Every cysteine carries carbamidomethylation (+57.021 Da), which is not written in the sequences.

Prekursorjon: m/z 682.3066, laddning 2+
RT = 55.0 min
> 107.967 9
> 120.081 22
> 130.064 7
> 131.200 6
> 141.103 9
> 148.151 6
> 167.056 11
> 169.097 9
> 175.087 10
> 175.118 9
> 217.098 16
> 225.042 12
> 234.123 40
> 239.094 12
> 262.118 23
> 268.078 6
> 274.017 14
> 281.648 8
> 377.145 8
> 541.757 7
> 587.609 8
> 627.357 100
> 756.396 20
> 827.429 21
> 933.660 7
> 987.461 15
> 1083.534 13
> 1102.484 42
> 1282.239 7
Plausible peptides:
1) NFDCAEPGALNR	99%
Mods: only the fixed ones | Mass error: -0.0 ppm | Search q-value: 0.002 | Protein match: Peptidase S8/S53 domain-containing protein (LOC112278687, A0A2K1L075) | Protein's organism: Physcomitrium patens | Measured neutral mass: 1362.599 Da | Stretches of unproven order: N1-F2, P7-N11
Peak annotations:
> 107.967 9 <n/a>
> 120.081 22 <immonium F>
> 130.064 7 <n/a>
> 131.200 6 <n/a>
> 141.103 9 <n/a>
> 148.151 6 <n/a>
> 167.056 11 <n/a>
> 169.097 9 <n/a>
> 175.087 10 <n/a>
> 175.118 9 <y(1)>
> 217.098 16 <n/a>
> 225.042 12 <n/a>
> 234.123 40 <a(2)>
> 239.094 12 <n/a>
> 262.118 23 <b(2)>
> 268.078 6 <n/a>
> 274.017 14 <n/a>
> 281.648 8 <n/a>
> 377.145 8 <b(3)>
> 541.757 7 <n/a>
> 587.609 8 <n/a>
> 627.357 100 <y(6)>
> 756.396 20 <y(7)>
> 827.429 21 <y(8)>
> 933.660 7 <n/a>
> 987.461 15 <y(9)>
> 1083.534 13 <n/a>
> 1102.484 42 <y(10)>
> 1282.239 7 <n/a>

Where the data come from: Species in the dataset: Physcomitrium patens and Arabidopsis thaliana. Cleaved with trypsin. MS/MS acquired on Q Exactive.